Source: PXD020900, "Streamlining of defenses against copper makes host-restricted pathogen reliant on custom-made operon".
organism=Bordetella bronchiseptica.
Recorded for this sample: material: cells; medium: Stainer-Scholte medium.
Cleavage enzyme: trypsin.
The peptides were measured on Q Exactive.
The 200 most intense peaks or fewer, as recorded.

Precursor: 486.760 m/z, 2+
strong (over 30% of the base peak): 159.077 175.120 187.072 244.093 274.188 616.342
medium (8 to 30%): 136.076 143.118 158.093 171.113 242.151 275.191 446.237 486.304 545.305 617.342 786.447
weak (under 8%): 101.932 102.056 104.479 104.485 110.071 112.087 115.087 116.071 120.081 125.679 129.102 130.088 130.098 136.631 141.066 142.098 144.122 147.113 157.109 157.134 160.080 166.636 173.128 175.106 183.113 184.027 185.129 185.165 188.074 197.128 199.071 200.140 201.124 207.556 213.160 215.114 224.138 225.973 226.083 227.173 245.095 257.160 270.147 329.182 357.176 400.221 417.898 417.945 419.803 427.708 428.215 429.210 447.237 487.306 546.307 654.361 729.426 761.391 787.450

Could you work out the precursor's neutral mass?
(m/z − 1.00728) × 2 = 971.505 Da.

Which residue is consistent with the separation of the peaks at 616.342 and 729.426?
With a residue mass of 113.084, leucine or isoleucine (L/I) matches the gap of 113.084.

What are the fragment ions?
175.12: y1
274.19: y2
446.24: y4
545.31: y5
616.34: y6
729.43: y7
786.45: y8
187.07: b2
244.09: b3
357.18: b4
428.22: b5
157.11: y1-H2O
158.09: y1-NH3
257.16: y2-NH3
429.21: y4-NH3
226.08: b3-H2O
159.08: a2
329.18: a4
400.22: a5
143.12: internal-GL-CO
157.13: internal-LA-CO
171.11: internal-GL
185.13: internal-LA
242.15: internal-AGL
112.09: imm. R-NH3
144.12: internal-GL-CO isotope
160.08: a2 isotope
188.07: b2 isotope
245.10: b3 isotope
275.19: y2 isotope
447.24: y4 isotope
546.31: y5 isotope
617.34: y6 isotope
787.45: y8 isotope

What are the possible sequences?
DAGLAVGDVR (99%)

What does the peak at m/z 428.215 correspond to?
At m/z 428.215: b5, corresponding to the first 5 residues (DAGLA), charge 1+.

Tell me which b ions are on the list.
b2, b3, b4 and b5.

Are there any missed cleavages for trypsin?
Missed sites: 0.

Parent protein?
Chaperone protein HscA homolog (hscA, Q7WK59), residues 323 to 332.